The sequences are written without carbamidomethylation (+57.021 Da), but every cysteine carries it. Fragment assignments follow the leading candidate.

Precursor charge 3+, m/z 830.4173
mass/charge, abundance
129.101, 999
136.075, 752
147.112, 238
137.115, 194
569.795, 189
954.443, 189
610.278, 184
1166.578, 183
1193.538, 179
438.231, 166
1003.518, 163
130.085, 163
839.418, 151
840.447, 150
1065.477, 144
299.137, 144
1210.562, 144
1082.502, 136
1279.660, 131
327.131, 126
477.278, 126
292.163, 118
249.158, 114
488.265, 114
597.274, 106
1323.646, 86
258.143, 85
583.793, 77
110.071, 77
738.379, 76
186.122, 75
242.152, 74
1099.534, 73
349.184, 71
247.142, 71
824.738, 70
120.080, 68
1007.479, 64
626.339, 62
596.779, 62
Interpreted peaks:
147.112: y1 +K
438.231: y3 +YQ
610.278: y5 +GD
738.379: y6 +K
839.418: y7 +T
954.443: y8 +D
1082.502: y9 +Q
1210.562: y10 +Q
1323.646: y11 +I
1099.534: y18(2+)
292.163: b2 +KY
349.184: b3 +G
477.278: b4 +K
840.447: b7 +SLY
1003.518: b8 +Y
1166.578: b9 +Y
583.793: b9(2+)
1279.660: b10 +I
129.101: y1-H2O
130.085: y1-NH3
258.143: y2-NH3
1065.477: y9-NH3
1193.538: y10-NH3
596.779: y10-H2O(2+)
597.274: y10-NH3(2+)
824.738: parent-NH3(3+)
186.122: internal GK
299.137: internal YY-CO
327.131: internal YY
136.075: imm Y
Candidate peptides:
1. KYGKSLYYYIQQDTKGDYQK 0.99
Modified residues: none
Calculated mass: 2488.2274 Da
Bonds covered: 14 of 19
Observed mass: 2488.230 Da

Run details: This sample is of Homo sapiens origin. Conditions of this sample: material: primary proximal tubular epithelial cells; method: SILAC spike-in (heavy reference), Q Exactive. Frag. method: HCD.